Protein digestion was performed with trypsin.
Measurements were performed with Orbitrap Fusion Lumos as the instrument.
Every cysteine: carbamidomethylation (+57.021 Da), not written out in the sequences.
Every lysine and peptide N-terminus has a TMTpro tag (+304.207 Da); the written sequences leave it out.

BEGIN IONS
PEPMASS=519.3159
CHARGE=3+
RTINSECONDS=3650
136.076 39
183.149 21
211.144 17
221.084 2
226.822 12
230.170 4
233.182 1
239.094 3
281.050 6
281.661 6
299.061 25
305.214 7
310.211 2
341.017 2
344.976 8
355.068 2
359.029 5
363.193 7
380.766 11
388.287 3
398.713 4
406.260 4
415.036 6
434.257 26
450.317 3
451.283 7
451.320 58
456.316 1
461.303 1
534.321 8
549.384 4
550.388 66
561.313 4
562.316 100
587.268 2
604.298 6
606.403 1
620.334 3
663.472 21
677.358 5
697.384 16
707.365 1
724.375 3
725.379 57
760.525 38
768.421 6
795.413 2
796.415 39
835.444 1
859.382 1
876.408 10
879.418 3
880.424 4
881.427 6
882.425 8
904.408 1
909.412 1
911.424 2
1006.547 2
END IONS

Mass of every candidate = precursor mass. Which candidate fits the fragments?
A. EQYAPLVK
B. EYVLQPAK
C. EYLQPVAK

EQYAPLVK, listed as A. Number of matched b and y ions: 10 for A, 3 for B and 2 for C.

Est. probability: 0.99
Annotated peaks: 562.32 -> b2; 550.39 -> y2; 451.32 -> y1; 725.38 -> b3; 136.08 -> imm. Y; 796.42 -> b4; 760.53 -> y4; 434.26 -> b1; 183.15 -> internal PL-CO; 663.47 -> y3; 211.14 -> internal PL; 697.38 -> a3; 380.77 -> y4²⁺; 534.32 -> a2; 305.21 -> whole tag; 768.42 -> a4; 406.26 -> a1; 310.21 -> internal PLV; 1006.55 -> b6; 707.37 -> b3-H2O